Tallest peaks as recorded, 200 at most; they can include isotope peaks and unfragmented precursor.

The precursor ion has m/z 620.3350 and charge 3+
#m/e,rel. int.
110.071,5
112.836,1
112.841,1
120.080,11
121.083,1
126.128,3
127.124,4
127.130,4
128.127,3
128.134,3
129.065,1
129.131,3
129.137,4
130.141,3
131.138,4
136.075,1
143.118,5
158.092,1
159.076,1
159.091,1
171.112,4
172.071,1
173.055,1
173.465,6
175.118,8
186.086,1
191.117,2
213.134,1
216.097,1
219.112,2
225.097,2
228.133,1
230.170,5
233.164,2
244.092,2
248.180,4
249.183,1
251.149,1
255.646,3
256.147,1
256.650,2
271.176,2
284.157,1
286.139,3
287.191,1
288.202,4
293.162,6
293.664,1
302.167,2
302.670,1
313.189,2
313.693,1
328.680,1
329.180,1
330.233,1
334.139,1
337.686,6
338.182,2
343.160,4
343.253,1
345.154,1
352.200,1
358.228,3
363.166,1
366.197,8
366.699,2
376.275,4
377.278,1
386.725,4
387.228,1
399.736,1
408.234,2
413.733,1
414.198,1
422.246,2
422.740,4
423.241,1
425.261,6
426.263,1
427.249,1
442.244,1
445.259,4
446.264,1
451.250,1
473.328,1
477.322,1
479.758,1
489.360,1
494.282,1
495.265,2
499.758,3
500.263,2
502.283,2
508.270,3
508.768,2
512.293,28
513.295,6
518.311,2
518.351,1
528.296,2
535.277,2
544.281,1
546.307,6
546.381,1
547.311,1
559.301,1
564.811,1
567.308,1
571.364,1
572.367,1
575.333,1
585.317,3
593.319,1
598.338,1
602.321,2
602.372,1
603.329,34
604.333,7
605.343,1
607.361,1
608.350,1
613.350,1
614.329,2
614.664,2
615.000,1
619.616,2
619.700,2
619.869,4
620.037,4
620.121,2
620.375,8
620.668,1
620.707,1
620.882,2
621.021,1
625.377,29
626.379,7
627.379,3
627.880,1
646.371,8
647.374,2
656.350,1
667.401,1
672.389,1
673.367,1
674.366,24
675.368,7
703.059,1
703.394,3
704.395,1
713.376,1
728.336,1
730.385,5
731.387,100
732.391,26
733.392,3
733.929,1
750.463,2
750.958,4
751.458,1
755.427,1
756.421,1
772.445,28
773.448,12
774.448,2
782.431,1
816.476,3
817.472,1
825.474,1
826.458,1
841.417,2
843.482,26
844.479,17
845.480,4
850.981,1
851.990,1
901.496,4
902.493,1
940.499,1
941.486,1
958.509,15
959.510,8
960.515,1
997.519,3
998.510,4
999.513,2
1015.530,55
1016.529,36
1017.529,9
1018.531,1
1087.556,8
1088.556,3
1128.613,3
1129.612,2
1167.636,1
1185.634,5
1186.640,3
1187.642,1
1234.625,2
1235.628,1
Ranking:
#1 [TMT6plex]-GASTGAGLGN[Deamidated]AFLSHIR: 0.99
Molecular formula: C78[13C]4H132N23[15N]O25; Share of listed intensity explained: 83%; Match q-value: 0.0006; From protein: Obg-like ATPase 1 (CTHT_0053310, G0SDX2); Taxon: Chaetomium thermophilum
Peak assignments:
ion	m/z
y1	175.118
y2	288.202
y3	425.261
y3++	213.134
y4	512.293
y5	625.377
y5++	313.189
y6	772.445
y6++	386.725
y7	843.482
y7++	422.246
y8	958.509
y8++	479.758
y9	1015.530
y9++	508.270
y10	1128.613
y10++	564.811
y11	1185.634
y11++	593.319
b1	287.191
b2	358.228
b3	445.259
b4	546.307
b5	603.329
b6	674.366
b7	731.387
b9	901.496
b11	1087.556
b12	1234.625
y1-NH3	158.092
y2-NH3	271.176
y3-NH3	408.234
y4-H2O	494.282
y4-NH3	495.265
y5-H2O	607.361
y5-NH3	608.350
y7-H2O	825.474
y7-NH3++	413.733
y8-H2O	940.499
y8-NH3	941.486
y9-H2O	997.519
y9-NH3++	499.758
b3-H2O	427.249
b4-H2O	528.296
b5-H2O	585.317
b6-H2O	656.350
b7-H2O	713.376
b8-H2O	826.458
b10-H2O	998.510
a2	330.233
a4	518.311
a5	575.333
a6	646.371
a7	703.394
precursor-H2O+++	614.329
internal GA	129.065
internal GL-CO	143.118
internal AS	159.076
internal GL	171.112
internal GN[Deamidated]	173.055
internal GAG	186.086
internal AF-CO	191.117
internal AF	219.112
internal SH	225.097
internal GLG	228.133
internal GN[Deamidated]A	244.092
internal HI	251.149
internal LGN[Deamidated]	286.139
internal N[Deamidated]AF	334.139
internal LSH	338.182
internal GLGN[Deamidated]	343.160
Imm-H	110.071
Imm-F	120.080
cleaved tag	230.170
reporter ion	126.128
reporter ion	127.124
reporter ion	127.130
reporter ion	128.127
reporter ion	128.134
reporter ion	129.131
reporter ion	129.137
reporter ion	130.141
reporter ion	131.138
Imm-F M+1	121.083
y5++ M+1	313.693
y6++ M+1	387.228
y3 M+1	426.263
b3 M+1	446.264
y9-NH3++ M+1	500.263
y9++ M+1	508.768
y4 M+1	513.295
b4 M+1	547.311
b5 M+1	604.333
precursor-H2O+++ M+1	614.664
precursor-H2O+++ M+2	615.000
y5 M+1	626.379
y5 M+2	627.379
a6 M+1	647.374
b6 M+1	675.368
a7 M+1	704.395
b7 M+1	732.391
b7 M+2	733.392
y6 M+1	773.448
y6 M+2	774.448
y7 M+1	844.479
y7 M+2	845.480
b9 M+1	902.493
y8 M+1	959.510
y8 M+2	960.515
b10-H2O M+1	999.513
y9 M+1	1016.529
y9 M+2	1017.529
y9 M+3	1018.531
b11 M+1	1088.556
y10 M+1	1129.612
y11 M+1	1186.640
y11 M+2	1187.642
b12 M+1	1235.628

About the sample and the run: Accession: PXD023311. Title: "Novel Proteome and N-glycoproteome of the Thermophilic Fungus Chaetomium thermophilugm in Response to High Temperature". Taxonomy: Thermochaetoides thermophila. The sample: strain: CGMCC 3.17990; material: mycelium; medium: CCM medium; time: 3 days growth; temperature: 30, 50 and 55 °C mixed in one TMT set; fraction: 16. Enzyme: trypsin. Note that the data were acquired on Q Exactive Plus with HCD fragmentation.